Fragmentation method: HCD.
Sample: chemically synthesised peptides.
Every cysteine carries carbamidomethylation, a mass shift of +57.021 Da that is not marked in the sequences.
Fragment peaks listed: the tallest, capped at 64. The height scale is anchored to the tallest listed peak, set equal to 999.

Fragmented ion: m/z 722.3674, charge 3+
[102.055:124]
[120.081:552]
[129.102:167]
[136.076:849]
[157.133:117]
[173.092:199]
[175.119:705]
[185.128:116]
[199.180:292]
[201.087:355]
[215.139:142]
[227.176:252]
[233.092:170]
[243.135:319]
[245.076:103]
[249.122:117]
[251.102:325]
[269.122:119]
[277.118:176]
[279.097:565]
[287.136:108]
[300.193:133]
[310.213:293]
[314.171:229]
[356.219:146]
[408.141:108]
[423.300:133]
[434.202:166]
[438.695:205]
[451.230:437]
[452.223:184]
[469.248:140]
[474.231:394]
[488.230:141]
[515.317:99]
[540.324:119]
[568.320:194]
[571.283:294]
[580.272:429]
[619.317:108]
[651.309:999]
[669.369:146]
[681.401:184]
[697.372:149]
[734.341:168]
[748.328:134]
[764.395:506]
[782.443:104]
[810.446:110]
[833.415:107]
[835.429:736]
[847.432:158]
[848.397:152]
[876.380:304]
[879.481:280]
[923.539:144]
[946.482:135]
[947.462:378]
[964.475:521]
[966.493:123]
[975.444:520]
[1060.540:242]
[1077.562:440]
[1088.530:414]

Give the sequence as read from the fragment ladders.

The precursor appears at m/z 722.3674 with charge 3+; its neutral mass is 2164.080 Da.

The y series is read from the C-terminus and starts from water plus a proton (19.018):
y1 175.119: +156.101 = R
y3 451.230: +276.111 = a mass that would fit E + F
y4 580.272: +129.042 = E
y5 651.309: +71.037 = A
y6 764.395: +113.086 = L/I
y7 835.429: +71.034 = A
y8 964.475: +129.046 = E
y9 1077.562: +113.087 = L/I
Subtracting the last y ion from MH+: 1087.53 = a gap, left open

The b series goes from the N-terminus, and its starting value is a proton (1.007):
b2 279.097: +278.090 = a mass that would fit D + Y, or F + M, or M + M(+15.99)
b3 408.141: +129.044 = E
b(n) 748.328: +340.187 = a gap, left open
b(n) 876.380: +128.052 = Q
b(n) 975.444: +99.064 = V
b(n) 1088.530: +113.086 = L/I

Sequence with mass gaps: {278.090}E{340.187}QVLLEALAE{276.111}R. Leu and Ile weigh the same, so both are written L.

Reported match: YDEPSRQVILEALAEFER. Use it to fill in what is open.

278.090: YD, 278.090 by calculation
340.187: PSR, 340.186 by calculation
276.111: FE, 276.111 by calculation
Total: 2164.080 Da calculated, 2164.080 Da from the precursor.

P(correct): 0.99
What each peak is:
102.055,Imm-E
120.081,Imm-F
136.076,Imm-Y
157.133,internal-AL-CO
173.092,internal-EA-CO
175.119,y1
185.128,internal-AL
199.180,internal-IL-CO
201.087,internal-EA
215.139,internal-LE-CO
227.176,internal-IL
243.135,internal-LE
245.076,internal-DE
249.122,internal-EF-CO
251.102,a2
277.118,internal-EF
279.097,b2
287.136,y2-NH3
314.171,internal-LEA
356.219,internal-ILE
408.141,b3
434.202,y3-NH3
438.695,b7 2+
451.230,y3
469.248,internal-PSRQ
474.231,y8-NH3 2+
488.230,b8 2+
568.320,internal-PSRQV
580.272,y4
651.309,y5
681.401,internal-PSRQVI
748.328,b6
764.395,y6
835.429,y7
876.380,b7
879.481,y15 2+
947.462,a8
964.475,y8
975.444,b8
1060.540,y9-NH3
1077.562,y9
1088.530,b9